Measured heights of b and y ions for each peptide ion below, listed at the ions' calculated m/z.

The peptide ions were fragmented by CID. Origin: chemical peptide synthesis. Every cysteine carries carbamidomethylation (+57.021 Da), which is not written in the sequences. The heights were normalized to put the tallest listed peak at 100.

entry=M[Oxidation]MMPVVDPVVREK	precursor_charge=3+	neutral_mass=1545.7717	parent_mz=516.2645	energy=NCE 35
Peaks
m/z=147.113 | h=1 | id=y1; m/z=266.166 | h=1 | id=y4(2+); m/z=276.155 | h=1 | id=y2; m/z=279.083 | h=21 | id=b2; m/z=315.700 | h=1 | id=y5(2+)
m/z=364.227 | h=63 | id=y6(2+); m/z=410.124 | h=31 | id=b3; m/z=421.740 | h=8 | id=y7(2+); m/z=432.257 | h=3 | id=y3; m/z=471.274 | h=6 | id=y8(2+)
m/z=520.809 | h=1 | id=y9(2+); m/z=531.325 | h=7 | id=y4; m/z=569.335 | h=100 | id=y10(2+); m/z=606.245 | h=5 | id=b5; m/z=630.393 | h=4 | id=y5
m/z=634.855 | h=92 | id=y11(2+); m/z=636.319 | h=6 | id=b11(2+); m/z=700.375 | h=17 | id=y12(2+); m/z=700.840 | h=17 | id=b12(2+); m/z=705.313 | h=7 | id=b6
m/z=727.446 | h=18 | id=y6; m/z=820.340 | h=12 | id=b7; m/z=842.473 | h=4 | id=y7; m/z=917.393 | h=1 | id=b8; m/z=941.541 | h=2 | id=y8
m/z=1016.461 | h=1 | id=b9; m/z=1040.610 | h=1 | id=y9; m/z=1137.663 | h=1 | id=y10
END

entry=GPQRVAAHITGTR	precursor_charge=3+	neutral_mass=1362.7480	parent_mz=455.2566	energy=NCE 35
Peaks
m/z=155.081 | h=1 | id=b2; m/z=167.098 | h=1 | id=y3(2+); m/z=175.119 | h=2 | id=y1; m/z=220.124 | h=1 | id=b4(2+); m/z=274.164 | h=1 | id=y5(2+)
m/z=276.167 | h=2 | id=y2; m/z=283.140 | h=1 | id=b3; m/z=305.177 | h=1 | id=b6(2+); m/z=333.188 | h=17 | id=y3; m/z=340.696 | h=3 | id=b7(2+)
m/z=342.693 | h=25 | id=y6(2+); m/z=378.212 | h=6 | id=y7(2+); m/z=409.225 | h=98 | id=b8(2+); m/z=413.730 | h=8 | id=y8(2+); m/z=434.236 | h=100 | id=y4
m/z=439.241 | h=4 | id=b4; m/z=463.264 | h=1 | id=y9(2+); m/z=465.767 | h=34 | id=b9(2+); m/z=516.291 | h=9 | id=b10(2+); m/z=538.310 | h=5 | id=b5
m/z=541.315 | h=3 | id=y10(2+); m/z=544.802 | h=2 | id=b11(2+); m/z=547.320 | h=62 | id=y5; m/z=595.325 | h=3 | id=b12(2+); m/z=605.344 | h=6 | id=y11(2+)
m/z=609.347 | h=8 | id=b6; m/z=680.384 | h=27 | id=b7; m/z=684.379 | h=5 | id=y6; m/z=755.416 | h=2 | id=y7; m/z=817.443 | h=8 | id=b8
m/z=826.453 | h=1 | id=y8; m/z=925.521 | h=1 | id=y9
END

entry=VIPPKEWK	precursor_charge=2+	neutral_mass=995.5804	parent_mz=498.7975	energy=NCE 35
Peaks
m/z=147.113 | h=1 | id=y1; m/z=213.160 | h=7 | id=b2; m/z=268.184 | h=1 | id=b5(2+); m/z=295.668 | h=1 | id=y4(2+); m/z=310.213 | h=1 | id=b3
m/z=333.192 | h=8 | id=y2; m/z=344.195 | h=1 | id=y5(2+); m/z=392.721 | h=100 | id=y6(2+); m/z=425.745 | h=1 | id=b7(2+); m/z=449.263 | h=1 | id=y7(2+)
m/z=462.235 | h=1 | id=y3; m/z=535.360 | h=1 | id=b5; m/z=590.330 | h=1 | id=y4; m/z=664.403 | h=6 | id=b6; m/z=687.382 | h=1 | id=y5
m/z=784.435 | h=34 | id=y6; m/z=850.482 | h=1 | id=b7; m/z=897.519 | h=1 | id=y7
END

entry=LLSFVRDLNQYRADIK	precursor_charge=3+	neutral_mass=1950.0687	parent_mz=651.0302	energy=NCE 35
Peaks
m/z=188.116 | h=1 | id=y3(2+); m/z=227.175 | h=3 | id=b2; m/z=260.197 | h=100 | id=y2; m/z=314.207 | h=2 | id=b3; m/z=375.224 | h=1 | id=y3
m/z=383.216 | h=1 | id=y6(2+); m/z=416.240 | h=1 | id=b7(2+); m/z=446.261 | h=1 | id=y4; m/z=447.246 | h=2 | id=y7(2+); m/z=461.276 | h=1 | id=b4
m/z=504.267 | h=2 | id=y8(2+); m/z=560.809 | h=45 | id=y9(2+); m/z=593.833 | h=1 | id=b10(2+); m/z=602.362 | h=4 | id=y5; m/z=618.323 | h=4 | id=y10(2+)
m/z=675.364 | h=3 | id=b11(2+); m/z=696.373 | h=3 | id=y11(2+); m/z=716.445 | h=3 | id=b6; m/z=745.907 | h=7 | id=y12(2+); m/z=753.415 | h=6 | id=b12(2+)
m/z=765.425 | h=8 | id=y6; m/z=819.442 | h=14 | id=y13(2+); m/z=831.472 | h=29 | id=b7; m/z=862.958 | h=89 | id=y14(2+); m/z=893.484 | h=4 | id=y7
m/z=902.989 | h=36 | id=b15(2+); m/z=919.500 | h=21 | id=y15(2+); m/z=944.556 | h=3 | id=b8; m/z=1007.527 | h=2 | id=y8; m/z=1058.599 | h=3 | id=b9
m/z=1120.611 | h=1 | id=y9; m/z=1186.658 | h=1 | id=b10; m/z=1235.638 | h=1 | id=y10; m/z=1349.721 | h=1 | id=b11
END

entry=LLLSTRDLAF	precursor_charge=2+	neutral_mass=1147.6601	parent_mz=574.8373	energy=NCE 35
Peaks
m/z=166.086 | h=15 | id=y1; m/z=227.175 | h=39 | id=b2; m/z=237.123 | h=29 | id=y2; m/z=340.259 | h=15 | id=b3; m/z=350.207 | h=2 | id=y3
m/z=400.237 | h=1 | id=b7(2+); m/z=427.292 | h=10 | id=b4; m/z=456.779 | h=10 | id=b8(2+); m/z=461.753 | h=41 | id=y8(2+); m/z=465.234 | h=4 | id=y4
m/z=492.298 | h=100 | id=b9(2+); m/z=518.295 | h=4 | id=y9(2+); m/z=528.339 | h=2 | id=b5; m/z=621.336 | h=8 | id=y5; m/z=684.440 | h=9 | id=b6
m/z=722.383 | h=15 | id=y6; m/z=799.467 | h=8 | id=b7; m/z=809.415 | h=53 | id=y7; m/z=912.551 | h=65 | id=b8; m/z=922.499 | h=92 | id=y8
m/z=983.588 | h=93 | id=b9; m/z=1035.583 | h=2 | id=y9
END

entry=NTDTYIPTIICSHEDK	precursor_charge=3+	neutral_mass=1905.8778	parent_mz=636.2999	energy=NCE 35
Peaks
m/z=196.095 | h=1 | id=y3(2+); m/z=216.098 | h=7 | id=b2; m/z=262.140 | h=2 | id=y2; m/z=308.140 | h=1 | id=y5(2+); m/z=331.125 | h=2 | id=b3
m/z=388.156 | h=1 | id=y6(2+); m/z=391.182 | h=1 | id=y3; m/z=432.173 | h=3 | id=b4; m/z=444.698 | h=3 | id=y7(2+); m/z=501.240 | h=2 | id=y8(2+)
m/z=528.241 | h=2 | id=y4; m/z=595.236 | h=3 | id=b5; m/z=600.290 | h=17 | id=y10(2+); m/z=615.273 | h=28 | id=y5; m/z=656.832 | h=16 | id=y11(2+)
m/z=708.320 | h=2 | id=b6; m/z=738.364 | h=22 | id=y12(2+); m/z=775.304 | h=3 | id=y6; m/z=788.887 | h=29 | id=y13(2+); m/z=805.373 | h=2 | id=b7
m/z=846.401 | h=100 | id=y14(2+); m/z=880.893 | h=1 | id=b15(2+); m/z=888.388 | h=5 | id=y7; m/z=896.925 | h=6 | id=y15(2+); m/z=906.420 | h=2 | id=b8
m/z=1001.472 | h=2 | id=y8; m/z=1019.504 | h=1 | id=b9; m/z=1102.520 | h=1 | id=y9; m/z=1199.573 | h=3 | id=y10; m/z=1312.657 | h=1 | id=y11
END

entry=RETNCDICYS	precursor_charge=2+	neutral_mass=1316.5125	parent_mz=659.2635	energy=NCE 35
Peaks
m/z=269.113 | h=12 | id=y2; m/z=286.151 | h=1 | id=b2; m/z=331.140 | h=1 | id=b5(2+); m/z=387.199 | h=1 | id=b3; m/z=388.653 | h=1 | id=b6(2+)
m/z=429.144 | h=20 | id=y3; m/z=445.195 | h=1 | id=b7(2+); m/z=501.242 | h=3 | id=b4; m/z=525.211 | h=8 | id=b8(2+); m/z=542.228 | h=2 | id=y4
m/z=606.742 | h=100 | id=b9(2+); m/z=657.255 | h=1 | id=y5; m/z=776.299 | h=4 | id=b6; m/z=817.286 | h=2 | id=y6; m/z=889.383 | h=41 | id=b7
m/z=931.328 | h=1 | id=y7; m/z=1032.376 | h=2 | id=y8; m/z=1049.414 | h=31 | id=b8; m/z=1161.419 | h=1 | id=y9; m/z=1212.477 | h=1 | id=b9
END

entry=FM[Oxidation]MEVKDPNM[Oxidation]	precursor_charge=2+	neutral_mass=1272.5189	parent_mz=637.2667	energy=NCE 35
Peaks
m/z=280.096 | h=4 | id=y2; m/z=295.111 | h=43 | id=b2; m/z=360.173 | h=7 | id=y6(2+); m/z=377.149 | h=26 | id=y3; m/z=391.682 | h=1 | id=b6(2+)
m/z=426.152 | h=13 | id=b3; m/z=449.196 | h=1 | id=b7(2+); m/z=490.215 | h=3 | id=y8(2+); m/z=492.176 | h=17 | id=y4; m/z=497.722 | h=1 | id=b8(2+)
m/z=555.194 | h=48 | id=b4; m/z=563.732 | h=13 | id=y9(2+); m/z=620.271 | h=68 | id=y5; m/z=654.263 | h=21 | id=b5; m/z=719.339 | h=49 | id=y6
m/z=782.358 | h=5 | id=b6; m/z=848.382 | h=31 | id=y7; m/z=897.384 | h=31 | id=b7; m/z=979.422 | h=100 | id=y8; m/z=994.437 | h=3 | id=b8
m/z=1108.480 | h=17 | id=b9; m/z=1126.458 | h=1 | id=y9
END

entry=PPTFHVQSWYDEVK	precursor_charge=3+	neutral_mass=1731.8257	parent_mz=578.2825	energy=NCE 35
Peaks
m/z=188.116 | h=1 | id=y3(2+); m/z=195.113 | h=1 | id=b2; m/z=246.181 | h=22 | id=y2; m/z=290.648 | h=12 | id=b5(2+); m/z=296.160 | h=3 | id=b3
m/z=327.161 | h=1 | id=y5(2+); m/z=340.182 | h=9 | id=b6(2+); m/z=375.224 | h=7 | id=y3; m/z=404.211 | h=35 | id=b7(2+); m/z=420.200 | h=2 | id=y6(2+)
m/z=443.229 | h=7 | id=b4; m/z=447.727 | h=10 | id=b8(2+); m/z=463.716 | h=2 | id=y7(2+); m/z=490.251 | h=7 | id=y4; m/z=527.746 | h=7 | id=y8(2+)
m/z=540.767 | h=10 | id=b9(2+); m/z=580.288 | h=1 | id=b5; m/z=622.298 | h=4 | id=b10(2+); m/z=645.809 | h=4 | id=y10(2+); m/z=653.314 | h=22 | id=y5
m/z=679.356 | h=46 | id=b6; m/z=679.812 | h=46 | id=b11(2+); m/z=719.344 | h=4 | id=y11(2+); m/z=744.333 | h=46 | id=b12(2+); m/z=769.867 | h=14 | id=y12(2+)
m/z=793.867 | h=5 | id=b13(2+); m/z=807.415 | h=9 | id=b7; m/z=818.394 | h=100 | id=y13(2+); m/z=839.393 | h=15 | id=y6; m/z=894.447 | h=6 | id=b8
m/z=926.425 | h=41 | id=y7; m/z=1054.484 | h=11 | id=y8; m/z=1080.526 | h=4 | id=b9; m/z=1153.552 | h=3 | id=y9; m/z=1243.589 | h=2 | id=b10
m/z=1290.611 | h=1 | id=y10; m/z=1358.616 | h=1 | id=b11; m/z=1437.680 | h=1 | id=y11; m/z=1487.659 | h=1 | id=b12
END

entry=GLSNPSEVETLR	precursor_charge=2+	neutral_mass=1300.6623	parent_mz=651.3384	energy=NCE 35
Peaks
m/z=258.145 | h=3 | id=b3; m/z=288.203 | h=3 | id=y2; m/z=372.188 | h=9 | id=b4; m/z=389.251 | h=11 | id=y3; m/z=417.222 | h=1 | id=y7(2+)
m/z=465.748 | h=34 | id=y8(2+); m/z=469.241 | h=2 | id=b5; m/z=518.293 | h=22 | id=y4; m/z=522.770 | h=19 | id=y9(2+); m/z=556.273 | h=1 | id=b6
m/z=566.286 | h=24 | id=y10(2+); m/z=617.362 | h=26 | id=y5; m/z=685.315 | h=6 | id=b7; m/z=746.404 | h=7 | id=y6; m/z=784.384 | h=7 | id=b8
m/z=833.436 | h=10 | id=y7; m/z=913.426 | h=6 | id=b9; m/z=930.489 | h=100 | id=y8; m/z=1014.474 | h=2 | id=b10; m/z=1044.532 | h=9 | id=y9
m/z=1127.558 | h=3 | id=b11; m/z=1131.564 | h=7 | id=y10
END

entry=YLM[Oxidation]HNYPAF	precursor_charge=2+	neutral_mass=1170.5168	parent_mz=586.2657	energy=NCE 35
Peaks
m/z=166.086 | h=1 | id=y1; m/z=237.123 | h=4 | id=y2; m/z=277.155 | h=5 | id=b2; m/z=334.176 | h=59 | id=y3; m/z=338.150 | h=1 | id=b5(2+)
m/z=419.681 | h=4 | id=b6(2+); m/z=424.190 | h=1 | id=b3; m/z=448.192 | h=1 | id=y7(2+); m/z=468.208 | h=34 | id=b7(2+); m/z=497.239 | h=6 | id=y4
m/z=503.726 | h=100 | id=b8(2+); m/z=504.734 | h=3 | id=y8(2+); m/z=561.249 | h=2 | id=b4; m/z=611.282 | h=1 | id=y5; m/z=675.292 | h=7 | id=b5
m/z=748.341 | h=3 | id=y6; m/z=838.355 | h=81 | id=b6; m/z=895.377 | h=10 | id=y7; m/z=935.408 | h=2 | id=b7; m/z=1006.445 | h=20 | id=b8
m/z=1008.461 | h=1 | id=y8
END

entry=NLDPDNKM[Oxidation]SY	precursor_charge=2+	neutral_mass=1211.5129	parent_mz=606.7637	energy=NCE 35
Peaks
m/z=182.081 | h=3 | id=y1; m/z=228.134 | h=43 | id=b2; m/z=269.113 | h=11 | id=y2; m/z=329.647 | h=1 | id=y5(2+); m/z=343.161 | h=26 | id=b3
m/z=387.160 | h=1 | id=y6(2+); m/z=399.193 | h=1 | id=b7(2+); m/z=416.149 | h=2 | id=y3; m/z=435.687 | h=8 | id=y7(2+); m/z=440.214 | h=1 | id=b4
m/z=472.711 | h=3 | id=b8(2+); m/z=493.200 | h=20 | id=y8(2+); m/z=516.227 | h=40 | id=b9(2+); m/z=544.244 | h=3 | id=y4; m/z=549.742 | h=5 | id=y9(2+)
m/z=555.241 | h=9 | id=b5; m/z=658.286 | h=6 | id=y5; m/z=669.284 | h=3 | id=b6; m/z=773.313 | h=2 | id=y6; m/z=797.379 | h=4 | id=b7
m/z=870.366 | h=100 | id=y7; m/z=944.414 | h=19 | id=b8; m/z=985.393 | h=52 | id=y8; m/z=1031.446 | h=7 | id=b9; m/z=1098.477 | h=1 | id=y9
END